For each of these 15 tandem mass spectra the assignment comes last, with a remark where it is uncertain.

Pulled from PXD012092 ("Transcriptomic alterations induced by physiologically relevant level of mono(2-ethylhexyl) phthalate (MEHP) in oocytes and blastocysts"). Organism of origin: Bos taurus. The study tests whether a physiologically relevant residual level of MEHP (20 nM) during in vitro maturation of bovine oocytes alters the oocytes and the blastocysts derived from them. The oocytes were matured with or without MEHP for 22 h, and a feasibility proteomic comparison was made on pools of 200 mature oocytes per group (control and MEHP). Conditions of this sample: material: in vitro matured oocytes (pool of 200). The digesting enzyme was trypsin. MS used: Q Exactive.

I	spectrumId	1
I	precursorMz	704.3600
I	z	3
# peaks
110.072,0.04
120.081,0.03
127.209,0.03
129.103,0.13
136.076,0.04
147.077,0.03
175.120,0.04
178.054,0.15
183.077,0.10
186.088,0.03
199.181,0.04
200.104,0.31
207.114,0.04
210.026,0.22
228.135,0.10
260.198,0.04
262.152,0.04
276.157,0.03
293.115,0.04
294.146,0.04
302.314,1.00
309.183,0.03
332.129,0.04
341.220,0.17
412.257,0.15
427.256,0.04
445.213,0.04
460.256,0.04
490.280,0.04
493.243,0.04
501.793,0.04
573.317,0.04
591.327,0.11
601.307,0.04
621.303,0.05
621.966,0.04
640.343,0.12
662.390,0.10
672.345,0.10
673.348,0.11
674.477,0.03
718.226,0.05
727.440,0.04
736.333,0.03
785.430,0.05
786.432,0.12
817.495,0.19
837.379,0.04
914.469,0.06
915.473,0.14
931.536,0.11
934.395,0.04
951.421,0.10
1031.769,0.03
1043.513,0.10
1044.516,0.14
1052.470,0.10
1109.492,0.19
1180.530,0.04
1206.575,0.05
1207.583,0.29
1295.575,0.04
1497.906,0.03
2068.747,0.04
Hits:
- RVYATILNAGTNTDGC(cam)KEK (99%)
Peak identities: 129.103 y1-H2O, 136.076 immonium Y, 276.157 y2, 341.220 internal-ILN, 412.257 internal-ILNA, 490.280 b4, 501.793 b9^2, 573.317 b5-H2O, 591.327 b5, 621.303 y5, 736.333 y6, 817.495 b7, 837.379 y7, 931.536 b8, 934.395 y8-NH3, 951.421 y8, 1052.470 y9, 1109.492 y10, 1180.530 y11

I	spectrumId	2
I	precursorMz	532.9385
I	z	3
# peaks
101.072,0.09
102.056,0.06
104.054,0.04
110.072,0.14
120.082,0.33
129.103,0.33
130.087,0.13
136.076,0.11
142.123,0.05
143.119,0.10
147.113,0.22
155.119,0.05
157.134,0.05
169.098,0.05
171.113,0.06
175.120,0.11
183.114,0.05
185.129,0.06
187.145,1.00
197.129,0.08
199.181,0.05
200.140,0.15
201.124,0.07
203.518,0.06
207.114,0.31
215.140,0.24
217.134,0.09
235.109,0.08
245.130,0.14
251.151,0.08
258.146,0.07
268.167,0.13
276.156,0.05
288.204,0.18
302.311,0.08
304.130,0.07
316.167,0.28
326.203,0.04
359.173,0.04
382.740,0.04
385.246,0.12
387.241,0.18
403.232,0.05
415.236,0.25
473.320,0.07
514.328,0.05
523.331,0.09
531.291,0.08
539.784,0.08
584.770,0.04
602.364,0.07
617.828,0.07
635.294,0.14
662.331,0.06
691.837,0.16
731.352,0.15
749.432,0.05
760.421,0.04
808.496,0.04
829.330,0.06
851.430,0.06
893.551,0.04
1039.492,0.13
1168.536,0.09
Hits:
- TLLTEGMDKNAFEK (99%)
Peak identities: 102.056 immonium E, 104.054 immonium M, 120.082 immonium F, 129.103 y1-H2O, 130.087 y1-NH3, 147.113 y1, 187.145 a2, 197.129 b2-H2O, 215.140 b2, 258.146 y2-H2O, 276.156 y2, 584.770 y10^2, 635.294 y11^2, 691.837 y12^2, 851.430 y7, 1039.492 y9, 1168.536 y10

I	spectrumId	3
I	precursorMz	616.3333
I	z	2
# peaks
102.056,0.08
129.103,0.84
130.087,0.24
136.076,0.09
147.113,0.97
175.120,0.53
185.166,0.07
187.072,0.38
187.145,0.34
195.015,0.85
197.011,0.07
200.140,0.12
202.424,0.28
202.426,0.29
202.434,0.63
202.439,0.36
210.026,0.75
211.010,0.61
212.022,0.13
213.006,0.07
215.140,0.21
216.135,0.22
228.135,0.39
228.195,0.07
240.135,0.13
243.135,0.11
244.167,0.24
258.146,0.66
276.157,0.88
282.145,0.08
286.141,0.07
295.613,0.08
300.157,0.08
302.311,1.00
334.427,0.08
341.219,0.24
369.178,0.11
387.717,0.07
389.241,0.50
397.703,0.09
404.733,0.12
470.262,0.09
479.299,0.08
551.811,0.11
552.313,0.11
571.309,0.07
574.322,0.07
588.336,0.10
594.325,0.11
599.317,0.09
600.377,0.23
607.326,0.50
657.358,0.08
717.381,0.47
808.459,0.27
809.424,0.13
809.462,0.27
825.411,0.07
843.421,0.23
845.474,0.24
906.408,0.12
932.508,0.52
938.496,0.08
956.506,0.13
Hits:
- EGLSKEQAIEK (99%)
Peak identities: 102.056 a1, 129.103 y1-H2O, 130.087 y1-NH3, 147.113 y1, 187.072 b2, 258.146 b5^2, 276.157 y2, 282.145 b3-H2O, 300.157 b3, 369.178 b4-H2O, 389.241 y3, 551.811 y10^2, 552.313 y10^2+i, 571.309 y5-NH3, 588.336 y5, 607.326 parent-H2O^2, 717.381 y6, 825.411 b8-H2O, 843.421 b8, 845.474 y7, 932.508 y8, 938.496 b9-H2O, 956.506 b9

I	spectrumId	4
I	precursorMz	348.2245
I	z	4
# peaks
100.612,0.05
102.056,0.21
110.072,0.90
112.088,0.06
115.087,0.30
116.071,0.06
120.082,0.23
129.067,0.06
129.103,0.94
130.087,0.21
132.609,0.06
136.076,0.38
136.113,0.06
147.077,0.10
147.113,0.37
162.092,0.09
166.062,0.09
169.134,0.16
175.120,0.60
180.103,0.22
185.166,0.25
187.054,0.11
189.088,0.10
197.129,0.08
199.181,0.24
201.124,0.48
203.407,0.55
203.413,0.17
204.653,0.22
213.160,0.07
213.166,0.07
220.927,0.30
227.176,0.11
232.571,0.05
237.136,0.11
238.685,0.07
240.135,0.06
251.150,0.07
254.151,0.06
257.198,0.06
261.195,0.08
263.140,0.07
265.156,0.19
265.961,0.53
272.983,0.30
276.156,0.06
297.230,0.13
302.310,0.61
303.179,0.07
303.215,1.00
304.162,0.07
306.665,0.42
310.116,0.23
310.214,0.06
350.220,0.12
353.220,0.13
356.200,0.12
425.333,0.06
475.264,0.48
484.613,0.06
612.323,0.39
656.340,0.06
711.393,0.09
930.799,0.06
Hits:
- KKPVLLVHGDKR (99%)
Peak identities: 110.072 immonium H, 112.088 immonium R-NH3, 129.103 b2^2, 175.120 y1, 257.198 b2, 303.215 y2, 306.665 y5^2, 310.116 internal-HGD, 310.214 internal-PVL, 350.220 internal-LVH, 356.200 y6^2, 475.264 y4, 612.323 y5, 711.393 y6

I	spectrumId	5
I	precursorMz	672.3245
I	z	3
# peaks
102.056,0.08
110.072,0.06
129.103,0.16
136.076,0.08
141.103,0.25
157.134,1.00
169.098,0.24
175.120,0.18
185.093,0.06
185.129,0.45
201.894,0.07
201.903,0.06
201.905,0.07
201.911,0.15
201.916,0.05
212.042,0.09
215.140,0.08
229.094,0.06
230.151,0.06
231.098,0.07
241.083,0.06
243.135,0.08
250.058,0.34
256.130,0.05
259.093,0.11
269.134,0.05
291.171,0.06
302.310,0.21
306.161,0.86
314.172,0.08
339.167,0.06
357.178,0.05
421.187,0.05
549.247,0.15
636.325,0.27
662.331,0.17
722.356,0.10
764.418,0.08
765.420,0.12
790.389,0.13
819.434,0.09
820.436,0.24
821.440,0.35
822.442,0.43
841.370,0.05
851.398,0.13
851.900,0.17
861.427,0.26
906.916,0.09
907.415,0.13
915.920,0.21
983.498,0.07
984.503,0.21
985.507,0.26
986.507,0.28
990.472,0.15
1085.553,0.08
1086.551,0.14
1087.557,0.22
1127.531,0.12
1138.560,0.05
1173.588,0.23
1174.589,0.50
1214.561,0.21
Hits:
- ALEEETKSHEAQIQDMR (99%)
Peak identities: 102.056 immonium E, 110.072 immonium H, 157.134 a2, 175.120 y1, 185.129 b2, 215.140 internal-LE-CO, 230.151 internal-TK, 231.098 internal-ET, 241.083 internal-EE-H2O, 243.135 internal-LE, 259.093 internal-EE, 306.161 y2, 314.172 b3, 357.178 internal-IQD, 421.187 y3, 549.247 y4, 662.331 y5, 722.356 y12^2, 790.389 y6, 851.398 y14^2, 851.900 y14^2+i, 861.427 y7, 906.916 y15-H2O^2, 907.415 y15-NH3^2, 915.920 y15^2, 990.472 y8, 1127.531 y9, 1214.561 y10

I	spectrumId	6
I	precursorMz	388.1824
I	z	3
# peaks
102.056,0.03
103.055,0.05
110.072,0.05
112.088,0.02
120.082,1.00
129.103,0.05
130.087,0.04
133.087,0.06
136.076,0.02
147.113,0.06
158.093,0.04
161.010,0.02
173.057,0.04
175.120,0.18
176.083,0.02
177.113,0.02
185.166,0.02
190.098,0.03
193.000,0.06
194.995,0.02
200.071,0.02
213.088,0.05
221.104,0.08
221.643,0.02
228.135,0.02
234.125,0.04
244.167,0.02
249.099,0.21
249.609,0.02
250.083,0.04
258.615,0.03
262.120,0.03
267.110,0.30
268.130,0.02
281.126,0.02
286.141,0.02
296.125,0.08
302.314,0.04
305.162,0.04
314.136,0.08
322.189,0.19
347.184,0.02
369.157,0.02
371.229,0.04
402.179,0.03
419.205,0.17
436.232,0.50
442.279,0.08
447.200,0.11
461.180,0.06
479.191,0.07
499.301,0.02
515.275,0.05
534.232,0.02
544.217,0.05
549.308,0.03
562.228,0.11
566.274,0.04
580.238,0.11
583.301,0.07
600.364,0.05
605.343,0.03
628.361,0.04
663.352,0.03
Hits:
- EHPDTFNFR (99%)
Peak identities: 102.056 a1, 110.072 immonium H, 112.088 immonium R-NH3, 120.082 immonium F, 158.093 y1-NH3, 175.120 y1, 213.088 internal-PD, 234.125 internal-FN-CO, 249.099 b2-H2O, 262.120 internal-FN, 267.110 b2, 296.125 internal-PDT-H2O, 305.162 y2-NH3, 314.136 internal-PDT, 322.189 y2, 419.205 y3-NH3, 436.232 y3, 461.180 b4-H2O, 479.191 b4, 562.228 b5-H2O, 566.274 y4-NH3, 580.238 b5, 583.301 y4

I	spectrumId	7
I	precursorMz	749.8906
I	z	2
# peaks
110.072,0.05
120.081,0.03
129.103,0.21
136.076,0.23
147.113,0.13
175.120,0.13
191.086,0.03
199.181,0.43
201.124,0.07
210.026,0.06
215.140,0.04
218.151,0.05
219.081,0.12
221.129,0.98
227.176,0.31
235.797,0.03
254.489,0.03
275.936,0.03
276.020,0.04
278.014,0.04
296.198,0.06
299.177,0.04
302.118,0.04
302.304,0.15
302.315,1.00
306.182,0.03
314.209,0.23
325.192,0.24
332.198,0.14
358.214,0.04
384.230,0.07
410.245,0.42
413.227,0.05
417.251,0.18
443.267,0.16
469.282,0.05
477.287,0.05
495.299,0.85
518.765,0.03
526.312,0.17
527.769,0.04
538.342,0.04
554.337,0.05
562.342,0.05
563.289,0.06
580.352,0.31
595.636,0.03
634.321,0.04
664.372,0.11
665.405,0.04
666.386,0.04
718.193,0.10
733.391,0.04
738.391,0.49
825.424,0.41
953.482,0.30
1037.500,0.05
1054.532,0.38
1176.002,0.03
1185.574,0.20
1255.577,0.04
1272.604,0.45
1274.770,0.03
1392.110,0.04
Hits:
- LLSMTQSPDLHTR (99%)
Peak identities: 110.072 immonium H, 175.120 y1, 199.181 a2, 227.176 b2, 296.198 b3-H2O, 314.209 b3, 413.227 y3, 518.765 y9-H2O^2, 526.312 y4, 527.769 y9^2, 738.391 y6, 825.424 y7, 953.482 y8, 1037.500 y9-NH3, 1054.532 y9, 1185.574 y10, 1255.577 y11-NH3, 1272.604 y11

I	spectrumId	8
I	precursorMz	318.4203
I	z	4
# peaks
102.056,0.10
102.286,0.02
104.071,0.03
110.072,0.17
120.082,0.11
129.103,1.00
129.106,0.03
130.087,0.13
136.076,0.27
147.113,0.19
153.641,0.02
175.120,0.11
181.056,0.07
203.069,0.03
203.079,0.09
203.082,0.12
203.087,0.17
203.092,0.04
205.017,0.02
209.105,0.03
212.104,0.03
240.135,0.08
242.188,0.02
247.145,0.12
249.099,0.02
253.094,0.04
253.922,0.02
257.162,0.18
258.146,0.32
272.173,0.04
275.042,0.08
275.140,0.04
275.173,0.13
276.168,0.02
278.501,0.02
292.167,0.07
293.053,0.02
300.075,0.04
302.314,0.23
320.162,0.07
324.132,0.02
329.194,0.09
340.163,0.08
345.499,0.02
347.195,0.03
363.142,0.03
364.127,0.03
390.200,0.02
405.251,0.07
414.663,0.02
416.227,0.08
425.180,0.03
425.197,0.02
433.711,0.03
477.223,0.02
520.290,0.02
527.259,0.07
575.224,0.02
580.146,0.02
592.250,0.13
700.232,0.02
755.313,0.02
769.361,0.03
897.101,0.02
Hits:
- IKYPNQHDQK (99%)
Peak identities: 110.072 immonium H, 129.103 y1-H2O, 130.087 y1-NH3, 136.076 immonium Y, 147.113 y1, 242.188 b2, 257.162 y2-H2O, 258.146 y2-NH3, 275.173 y2, 340.163 internal-PNQ, 390.200 y3, 405.251 b3, 425.197 y7-NH3^2, 433.711 y7^2, 477.223 internal-PNQH, 527.259 y4, 592.250 internal-PNQHD, 769.361 y6

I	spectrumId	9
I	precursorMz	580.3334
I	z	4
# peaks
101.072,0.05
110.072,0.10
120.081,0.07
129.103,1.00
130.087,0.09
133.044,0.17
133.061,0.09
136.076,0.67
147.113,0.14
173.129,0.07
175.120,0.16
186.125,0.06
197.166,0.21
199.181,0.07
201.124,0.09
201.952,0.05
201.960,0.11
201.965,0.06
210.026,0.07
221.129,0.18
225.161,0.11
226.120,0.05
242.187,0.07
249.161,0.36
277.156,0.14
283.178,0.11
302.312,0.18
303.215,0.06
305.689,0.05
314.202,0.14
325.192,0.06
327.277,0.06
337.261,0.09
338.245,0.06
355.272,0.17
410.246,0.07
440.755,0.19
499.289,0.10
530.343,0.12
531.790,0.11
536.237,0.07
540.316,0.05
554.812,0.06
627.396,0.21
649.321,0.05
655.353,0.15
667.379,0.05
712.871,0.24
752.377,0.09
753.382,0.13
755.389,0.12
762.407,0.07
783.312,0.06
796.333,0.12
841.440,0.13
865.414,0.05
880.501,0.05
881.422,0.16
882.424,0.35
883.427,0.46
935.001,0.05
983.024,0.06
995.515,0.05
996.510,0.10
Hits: none found

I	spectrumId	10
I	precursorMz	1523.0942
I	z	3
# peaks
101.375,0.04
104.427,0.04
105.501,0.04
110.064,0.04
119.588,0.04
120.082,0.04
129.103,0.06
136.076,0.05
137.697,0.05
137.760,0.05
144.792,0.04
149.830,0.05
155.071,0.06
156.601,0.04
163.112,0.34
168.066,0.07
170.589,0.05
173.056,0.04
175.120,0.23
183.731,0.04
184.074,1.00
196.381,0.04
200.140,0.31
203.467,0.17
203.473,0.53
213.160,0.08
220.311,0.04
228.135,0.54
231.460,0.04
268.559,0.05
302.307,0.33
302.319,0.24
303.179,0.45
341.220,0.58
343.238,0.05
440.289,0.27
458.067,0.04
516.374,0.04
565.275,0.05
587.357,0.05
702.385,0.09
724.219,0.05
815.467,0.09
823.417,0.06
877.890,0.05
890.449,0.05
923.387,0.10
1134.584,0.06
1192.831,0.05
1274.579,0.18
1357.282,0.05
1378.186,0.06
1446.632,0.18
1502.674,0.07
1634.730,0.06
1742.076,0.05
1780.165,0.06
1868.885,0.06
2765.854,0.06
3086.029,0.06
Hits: none found

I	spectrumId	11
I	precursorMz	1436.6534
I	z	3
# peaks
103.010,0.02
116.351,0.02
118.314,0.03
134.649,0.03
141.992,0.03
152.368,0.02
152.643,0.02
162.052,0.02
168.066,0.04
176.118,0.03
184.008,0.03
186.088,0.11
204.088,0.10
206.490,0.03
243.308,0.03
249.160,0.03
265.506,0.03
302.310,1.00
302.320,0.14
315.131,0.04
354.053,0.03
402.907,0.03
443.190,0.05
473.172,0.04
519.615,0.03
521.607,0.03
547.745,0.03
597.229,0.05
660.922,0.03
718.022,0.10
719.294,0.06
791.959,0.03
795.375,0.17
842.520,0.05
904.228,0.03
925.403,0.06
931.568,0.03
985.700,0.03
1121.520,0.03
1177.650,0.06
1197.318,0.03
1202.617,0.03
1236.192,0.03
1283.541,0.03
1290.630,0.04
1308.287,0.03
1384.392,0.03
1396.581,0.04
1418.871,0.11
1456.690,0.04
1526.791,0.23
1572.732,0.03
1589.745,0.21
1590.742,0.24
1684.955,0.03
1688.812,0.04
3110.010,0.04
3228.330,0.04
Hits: no peptide assigned

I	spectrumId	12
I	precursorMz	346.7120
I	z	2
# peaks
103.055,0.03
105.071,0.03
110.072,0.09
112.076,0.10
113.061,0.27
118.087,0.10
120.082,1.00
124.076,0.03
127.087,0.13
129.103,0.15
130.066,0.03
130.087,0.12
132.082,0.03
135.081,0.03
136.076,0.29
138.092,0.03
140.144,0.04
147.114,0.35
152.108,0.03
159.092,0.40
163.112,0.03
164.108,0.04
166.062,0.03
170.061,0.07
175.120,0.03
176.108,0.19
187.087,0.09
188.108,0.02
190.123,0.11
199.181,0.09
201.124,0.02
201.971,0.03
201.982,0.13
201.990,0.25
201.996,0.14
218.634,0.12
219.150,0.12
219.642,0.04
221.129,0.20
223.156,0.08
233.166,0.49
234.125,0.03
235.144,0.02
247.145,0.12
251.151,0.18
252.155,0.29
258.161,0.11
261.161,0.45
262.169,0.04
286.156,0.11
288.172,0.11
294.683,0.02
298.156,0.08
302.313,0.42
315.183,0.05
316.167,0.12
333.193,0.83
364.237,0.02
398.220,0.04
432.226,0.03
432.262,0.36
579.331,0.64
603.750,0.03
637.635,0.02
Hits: no peptide assigned

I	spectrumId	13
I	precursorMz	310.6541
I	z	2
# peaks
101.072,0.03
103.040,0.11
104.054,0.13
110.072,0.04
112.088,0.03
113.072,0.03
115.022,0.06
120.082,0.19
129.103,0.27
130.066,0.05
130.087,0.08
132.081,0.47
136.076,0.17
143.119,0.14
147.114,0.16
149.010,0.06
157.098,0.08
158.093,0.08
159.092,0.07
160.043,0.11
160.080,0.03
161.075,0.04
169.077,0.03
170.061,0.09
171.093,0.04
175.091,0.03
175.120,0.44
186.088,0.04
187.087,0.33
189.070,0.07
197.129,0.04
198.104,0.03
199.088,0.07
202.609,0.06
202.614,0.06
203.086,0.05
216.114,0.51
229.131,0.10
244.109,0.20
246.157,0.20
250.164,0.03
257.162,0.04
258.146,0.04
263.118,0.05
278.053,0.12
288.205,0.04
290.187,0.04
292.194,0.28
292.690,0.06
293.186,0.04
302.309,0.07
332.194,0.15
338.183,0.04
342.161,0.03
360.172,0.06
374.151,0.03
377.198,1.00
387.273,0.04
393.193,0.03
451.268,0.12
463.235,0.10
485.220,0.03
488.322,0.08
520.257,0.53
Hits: unassigned

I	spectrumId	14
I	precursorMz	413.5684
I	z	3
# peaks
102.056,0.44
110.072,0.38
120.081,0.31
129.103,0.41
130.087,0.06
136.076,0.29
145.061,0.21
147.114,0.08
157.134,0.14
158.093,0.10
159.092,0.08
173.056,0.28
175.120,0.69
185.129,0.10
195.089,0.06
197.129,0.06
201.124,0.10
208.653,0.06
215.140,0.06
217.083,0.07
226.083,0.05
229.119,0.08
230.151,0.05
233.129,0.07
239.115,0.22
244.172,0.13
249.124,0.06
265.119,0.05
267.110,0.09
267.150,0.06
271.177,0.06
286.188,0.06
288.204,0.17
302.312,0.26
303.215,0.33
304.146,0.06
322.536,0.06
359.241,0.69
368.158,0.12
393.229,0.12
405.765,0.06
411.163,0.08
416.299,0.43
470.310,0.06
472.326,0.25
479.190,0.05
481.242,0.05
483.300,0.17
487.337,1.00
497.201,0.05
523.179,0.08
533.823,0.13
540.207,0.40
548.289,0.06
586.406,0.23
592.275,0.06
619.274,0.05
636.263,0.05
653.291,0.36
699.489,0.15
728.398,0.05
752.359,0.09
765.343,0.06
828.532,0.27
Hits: no confident match

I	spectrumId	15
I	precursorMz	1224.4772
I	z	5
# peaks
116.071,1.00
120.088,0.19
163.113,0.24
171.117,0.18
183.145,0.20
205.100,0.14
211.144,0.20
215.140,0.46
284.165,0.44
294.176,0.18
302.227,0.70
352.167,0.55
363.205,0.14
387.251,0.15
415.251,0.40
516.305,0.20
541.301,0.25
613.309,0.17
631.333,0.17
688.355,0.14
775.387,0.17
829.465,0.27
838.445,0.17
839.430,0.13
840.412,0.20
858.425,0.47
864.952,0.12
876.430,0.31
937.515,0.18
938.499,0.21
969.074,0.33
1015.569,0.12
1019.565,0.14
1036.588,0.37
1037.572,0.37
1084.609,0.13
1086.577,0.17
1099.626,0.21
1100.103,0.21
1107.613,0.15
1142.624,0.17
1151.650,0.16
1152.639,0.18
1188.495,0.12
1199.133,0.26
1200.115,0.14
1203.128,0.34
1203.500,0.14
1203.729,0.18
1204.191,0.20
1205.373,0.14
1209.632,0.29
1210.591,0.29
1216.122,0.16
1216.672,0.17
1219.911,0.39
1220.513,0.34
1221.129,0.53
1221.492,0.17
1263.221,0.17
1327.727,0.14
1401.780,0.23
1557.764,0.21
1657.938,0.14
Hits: unknown